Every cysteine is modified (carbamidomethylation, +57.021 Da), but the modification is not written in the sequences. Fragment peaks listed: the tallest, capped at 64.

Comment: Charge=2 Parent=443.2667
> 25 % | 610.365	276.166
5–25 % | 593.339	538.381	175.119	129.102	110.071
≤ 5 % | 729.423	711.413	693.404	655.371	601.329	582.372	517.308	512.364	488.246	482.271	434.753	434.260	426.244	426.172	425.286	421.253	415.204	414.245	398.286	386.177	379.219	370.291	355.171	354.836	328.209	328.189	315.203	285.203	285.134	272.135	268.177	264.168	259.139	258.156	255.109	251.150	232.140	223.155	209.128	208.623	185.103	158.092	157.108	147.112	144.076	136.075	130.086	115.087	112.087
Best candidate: KRIPDTR (99%)
Elemental formula: C37H68N14O11
Theoretical neutral mass: 884.5192 Da
Mass error: -0.4 ppm
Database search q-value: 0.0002
Residues whose order the peaks leave open: P4-D5
Ion assignments:
112.087  imm. R-NH3
157.108  y(1)-H2O
158.092  y(1)-NH3
175.119  y(1)
258.156  y(2)-H2O
259.139  y(2)-NH3
268.177  b(2)-NH3
276.166  y(2)
285.203  b(2)
370.291  a(3)
379.219  y(6)++
398.286  b(3)
434.260  prec-H2O++
434.753  prec-NH3++
482.271  internal RIPD
488.246  y(4)
582.372  a(5)
593.339  b(5)-NH3
601.329  y(5)
610.365  b(5)
693.404  b(6)-H2O
711.413  b(6)

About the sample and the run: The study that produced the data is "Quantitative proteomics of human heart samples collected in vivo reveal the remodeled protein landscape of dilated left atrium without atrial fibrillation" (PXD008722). The biological material was derived from Homo sapiens. Recorded for this sample: material: right atrium biopsy; clinical group: mitral valve regurgitation; fraction: 11. Peptides were produced with trypsin as the protease. Instrument and fragmentation method: Q Exactive, HCD.